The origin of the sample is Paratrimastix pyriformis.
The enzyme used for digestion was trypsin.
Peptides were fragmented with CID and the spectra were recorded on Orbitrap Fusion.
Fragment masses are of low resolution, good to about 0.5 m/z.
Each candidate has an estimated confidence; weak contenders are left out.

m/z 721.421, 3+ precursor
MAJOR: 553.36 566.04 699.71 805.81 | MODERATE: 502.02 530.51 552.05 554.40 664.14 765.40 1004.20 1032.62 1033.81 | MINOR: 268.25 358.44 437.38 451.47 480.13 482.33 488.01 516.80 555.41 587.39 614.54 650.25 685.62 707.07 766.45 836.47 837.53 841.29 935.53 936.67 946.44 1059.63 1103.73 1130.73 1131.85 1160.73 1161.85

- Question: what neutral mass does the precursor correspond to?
  Result 2161.241 Da; calc: (m/z − 1.00728) × 3.

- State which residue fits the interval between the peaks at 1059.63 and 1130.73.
  The peaks are 71.10 apart, matching alanine (A) with residue mass 71.04.

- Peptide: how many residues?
  16 amino acid residues.

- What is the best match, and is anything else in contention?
  - [+229.1629]-K[+229.1629]QWTGAPVAPDAPLPR [0.99]

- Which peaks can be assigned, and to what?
  358.44 b2²⁺, 451.47 b3²⁺, 482.33 y4, 502.02 b4²⁺, 516.80 y10²⁺, 530.51 b5²⁺, 552.05 y11²⁺, 553.36 y5, 554.40 y5 M+1, 566.04 b6²⁺, 587.39 b1, 614.54 b7²⁺, 664.14 b8²⁺, 699.71 b9²⁺, 765.40 y7, 766.45 y7 M+1, 805.81 b11²⁺, 836.47 y8, 837.53 y8 M+1, 935.53 y9, 1032.62 y10, 1059.63 b5, 1103.73 y11, 1130.73 b6, 1131.85 b6 M+1, 1160.73 y12

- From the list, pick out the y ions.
  y4, y5, y7, y8, y9, y10, y11 and y12.

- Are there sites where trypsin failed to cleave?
  Yes, 1; the enzyme did not cut after K1.

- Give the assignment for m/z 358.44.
  You are looking at b2²⁺ at m/z 358.44, which corresponds to the first 2 residues (KQ), charge 2+.

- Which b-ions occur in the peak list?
  b1, b2, b3, b4, b5, b6, b7, b8, b9 and b11.